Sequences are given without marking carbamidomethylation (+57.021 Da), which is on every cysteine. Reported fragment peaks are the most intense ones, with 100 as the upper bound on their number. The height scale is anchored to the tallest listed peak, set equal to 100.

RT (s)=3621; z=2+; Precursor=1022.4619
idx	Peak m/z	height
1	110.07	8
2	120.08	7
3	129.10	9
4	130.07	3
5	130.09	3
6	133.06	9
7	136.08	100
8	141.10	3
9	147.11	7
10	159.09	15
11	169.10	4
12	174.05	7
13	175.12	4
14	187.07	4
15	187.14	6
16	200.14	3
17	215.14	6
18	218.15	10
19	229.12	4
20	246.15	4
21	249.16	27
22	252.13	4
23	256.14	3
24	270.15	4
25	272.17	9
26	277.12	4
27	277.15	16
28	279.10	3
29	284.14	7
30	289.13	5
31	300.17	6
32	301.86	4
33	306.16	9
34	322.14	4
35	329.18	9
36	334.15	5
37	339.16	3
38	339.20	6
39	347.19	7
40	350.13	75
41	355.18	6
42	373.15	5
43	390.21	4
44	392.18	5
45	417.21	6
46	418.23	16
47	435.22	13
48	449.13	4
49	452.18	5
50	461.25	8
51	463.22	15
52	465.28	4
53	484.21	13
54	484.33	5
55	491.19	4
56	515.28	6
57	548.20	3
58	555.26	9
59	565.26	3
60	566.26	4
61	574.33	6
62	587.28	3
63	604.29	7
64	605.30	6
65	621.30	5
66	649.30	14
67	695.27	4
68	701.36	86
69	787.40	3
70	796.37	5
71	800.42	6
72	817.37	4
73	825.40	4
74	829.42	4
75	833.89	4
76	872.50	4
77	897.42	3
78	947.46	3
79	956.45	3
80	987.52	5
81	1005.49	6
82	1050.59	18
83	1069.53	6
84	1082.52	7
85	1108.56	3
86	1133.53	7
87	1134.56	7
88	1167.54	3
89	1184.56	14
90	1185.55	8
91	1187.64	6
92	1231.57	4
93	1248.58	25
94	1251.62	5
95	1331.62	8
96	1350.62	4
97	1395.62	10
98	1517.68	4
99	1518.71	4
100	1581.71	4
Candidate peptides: {"ADYIWFN(+0.98)GEM(+15.99)VPWAEAK": "99%"}
Molecular formula: C96H130N20O28S
Calculated monoisotopic mass: 2042.9084 Da
Share of listed intensity explained: 63%
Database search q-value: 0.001
Observed mass: 2042.909 Da
Fragment assignments:
* 147.11 = y1
* 218.15 = y2
* 347.19 = y3
* 418.23 = y4
* 701.36 = y6
* 800.42 = y7
* 947.46 = y8
* 1133.53 = y10
* 1395.62 = y12
* 1581.71 = y13
* 187.07 = b2
* 350.13 = b3
* 463.22 = b4
* 649.30 = b5
* 796.37 = b6
* 129.10 = y1-H2O
* 130.09 = y1-NH3
* 200.14 = y2-H2O
* 329.18 = y3-H2O
* 587.28 = y5-NH3
* 1069.53 = y10-CH4SO
* 1184.56 = y11-CH4SO
* 1331.62 = y12-CH4SO
* 322.14 = a3
* 435.22 = a4
* 621.30 = a5
* 249.16 = int YI-CO
* 256.14 = int PW-CO
* 277.15 = int YI
* 279.10 = int DY
* 284.14 = int PW
* 300.17 = int IW
* 306.16 = int WF-CO
* 334.15 = int WF
* 355.18 = int PWA
* 392.18 = int DYI
* 555.26 = int PWAEA
* 120.08 = imm F
* 136.08 = imm Y
* 159.09 = imm W

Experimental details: The peptides result from digestion with trypsin. Setup: Q Exactive, HCD.